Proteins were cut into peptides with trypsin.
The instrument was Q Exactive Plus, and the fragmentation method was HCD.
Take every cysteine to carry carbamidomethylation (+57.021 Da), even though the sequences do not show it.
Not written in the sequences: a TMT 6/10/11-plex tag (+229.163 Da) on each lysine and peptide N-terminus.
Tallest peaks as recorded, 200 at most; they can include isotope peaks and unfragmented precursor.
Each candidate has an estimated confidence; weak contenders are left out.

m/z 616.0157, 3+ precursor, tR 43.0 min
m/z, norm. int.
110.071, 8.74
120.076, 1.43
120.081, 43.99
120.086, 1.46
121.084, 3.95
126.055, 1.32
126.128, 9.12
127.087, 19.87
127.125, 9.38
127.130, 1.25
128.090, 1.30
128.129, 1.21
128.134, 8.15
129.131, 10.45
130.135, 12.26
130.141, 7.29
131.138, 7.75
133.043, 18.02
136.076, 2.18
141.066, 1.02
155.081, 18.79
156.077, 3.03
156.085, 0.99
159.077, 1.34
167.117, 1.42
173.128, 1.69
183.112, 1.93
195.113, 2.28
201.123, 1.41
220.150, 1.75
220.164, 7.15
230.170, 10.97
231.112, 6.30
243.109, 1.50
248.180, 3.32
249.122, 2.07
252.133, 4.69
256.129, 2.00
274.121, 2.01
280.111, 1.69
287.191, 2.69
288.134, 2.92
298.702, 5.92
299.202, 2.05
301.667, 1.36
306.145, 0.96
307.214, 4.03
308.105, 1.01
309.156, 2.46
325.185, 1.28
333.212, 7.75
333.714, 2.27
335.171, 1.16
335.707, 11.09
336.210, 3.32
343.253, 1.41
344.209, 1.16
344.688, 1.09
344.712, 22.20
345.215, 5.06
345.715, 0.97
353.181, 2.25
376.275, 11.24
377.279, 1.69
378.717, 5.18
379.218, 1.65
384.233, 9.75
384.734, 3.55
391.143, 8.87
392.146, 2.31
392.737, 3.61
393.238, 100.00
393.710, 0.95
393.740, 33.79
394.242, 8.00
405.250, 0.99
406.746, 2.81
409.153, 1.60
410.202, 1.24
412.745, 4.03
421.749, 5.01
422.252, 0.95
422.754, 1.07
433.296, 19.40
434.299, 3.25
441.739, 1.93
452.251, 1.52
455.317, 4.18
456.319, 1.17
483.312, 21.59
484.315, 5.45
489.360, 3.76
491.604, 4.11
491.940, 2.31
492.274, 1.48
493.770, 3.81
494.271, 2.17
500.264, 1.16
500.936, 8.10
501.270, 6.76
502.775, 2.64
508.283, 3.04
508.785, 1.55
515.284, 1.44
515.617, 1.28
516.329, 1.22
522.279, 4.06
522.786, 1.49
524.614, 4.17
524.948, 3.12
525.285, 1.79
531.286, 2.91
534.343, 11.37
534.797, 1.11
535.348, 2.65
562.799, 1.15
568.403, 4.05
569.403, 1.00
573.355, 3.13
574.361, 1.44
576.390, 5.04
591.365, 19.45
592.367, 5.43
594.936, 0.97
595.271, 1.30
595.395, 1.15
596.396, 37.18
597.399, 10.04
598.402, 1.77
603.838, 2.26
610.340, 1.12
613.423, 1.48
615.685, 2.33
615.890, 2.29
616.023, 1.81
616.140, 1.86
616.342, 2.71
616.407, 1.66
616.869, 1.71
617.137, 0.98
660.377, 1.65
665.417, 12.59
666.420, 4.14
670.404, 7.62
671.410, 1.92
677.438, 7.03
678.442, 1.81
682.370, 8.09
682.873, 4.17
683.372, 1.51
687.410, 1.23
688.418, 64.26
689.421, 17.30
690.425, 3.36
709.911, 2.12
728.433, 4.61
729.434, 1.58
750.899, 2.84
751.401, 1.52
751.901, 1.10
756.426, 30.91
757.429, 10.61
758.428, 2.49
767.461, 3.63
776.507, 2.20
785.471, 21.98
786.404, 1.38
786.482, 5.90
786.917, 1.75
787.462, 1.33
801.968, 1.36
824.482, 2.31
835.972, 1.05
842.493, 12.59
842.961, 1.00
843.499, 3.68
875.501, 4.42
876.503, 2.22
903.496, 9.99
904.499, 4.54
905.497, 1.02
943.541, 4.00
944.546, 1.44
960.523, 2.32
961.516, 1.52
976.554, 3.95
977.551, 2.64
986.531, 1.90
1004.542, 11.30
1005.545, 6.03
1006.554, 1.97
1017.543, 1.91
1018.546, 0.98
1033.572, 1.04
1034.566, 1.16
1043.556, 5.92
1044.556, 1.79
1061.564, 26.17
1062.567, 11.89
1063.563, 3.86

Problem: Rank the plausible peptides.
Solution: GPVLCFTGPPGTGK 0.99

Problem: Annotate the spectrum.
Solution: 376.275 y1 +K | 433.296 y2 +G | 534.343 y3 +T | 591.365 y4 +G | 688.418 y5 +P | 344.712 y5++ | 785.471 y6 +P | 393.238 y6++ | 842.493 y7 +G | 421.749 y7++ | 943.541 y8 +T | 682.370 y11++ +LCF | 287.191 b1 +G | 483.312 b3 +PV | 596.396 b4 +L | 756.426 b5 +C | 903.496 b6 +F | 1004.542 b7 +T | 1061.564 b8 +G | 516.329 y3-H2O | 573.355 y4-H2O | 670.404 y5-H2O | 335.707 y5-H2O++ | 767.461 y6-H2O | 384.233 y6-H2O++ | 824.482 y7-H2O | 412.745 y7-H2O++ | 986.531 b7-H2O | 1043.556 b8-H2O | 455.317 a3 | 568.403 a4 | 728.433 a5 | 875.501 a6 | 1033.572 a8 | 610.340 prec-NH3+++ | 127.087 int. GP-CO | 141.066 int. TG-H2O | 155.081 int. GP | 159.077 int. TG | 167.117 int. PP-CO | 195.113 int. PP | 231.112 int. FT-H2O | 249.122 int. FT | 252.133 int. GPP | 256.129 int. TGP | 274.121 int. LC | 280.111 int. CF-CO | 288.134 int. FTG-H2O | 306.145 int. FTG | 308.105 int. CF | 309.156 int. GPPG | 353.181 int. TGPP | 391.143 int. CFT-H2O | 409.153 int. CFT | 410.202 int. PPGTG | 120.081 imm. F | 133.043 imm. C(cam) | 230.170 intact tag | 126.128 reporter ion | 127.125 reporter ion | 127.130 reporter ion | 128.129 reporter ion | 128.134 reporter ion | 129.131 reporter ion | 130.135 reporter ion | 130.141 reporter ion | 131.138 reporter ion | 121.084 imm. F M+1 | 128.090 int. GP-CO M+1 | 156.085 int. GP M+1 | 336.210 y5-H2O++ M+1 | 345.215 y5++ M+1 | 345.715 y5++ M+2 | 377.279 y1 M+1 | 384.734 y6-H2O++ M+1 | 392.146 int. CFT-H2O M+1 | 393.740 y6++ M+1 | 394.242 y6++ M+2 | 422.252 y7++ M+1 | 434.299 y2 M+1 | 456.319 a3 M+1 | 484.315 b3 M+1 | 535.348 y3 M+1 | 569.403 a4 M+1 | 574.361 y4-H2O M+1 | 592.367 y4 M+1 | 597.399 b4 M+1 | 598.402 b4 M+2 | 671.410 y5-H2O M+1 | 682.873 y11++ M+1 | 683.372 y11++ M+2 | 689.421 y5 M+1 | 690.425 y5 M+2 | 729.434 a5 M+1 | 757.429 b5 M+1 | 758.428 b5 M+2 | 843.499 y7 M+1 | 876.503 a6 M+1 | 904.499 b6 M+1 | 905.497 b6 M+2 | 944.546 y8 M+1 | 1005.545 b7 M+1 | 1006.554 b7 M+2 | 1044.556 b8-H2O M+1 | 1062.567 b8 M+1 | 1063.563 b8 M+2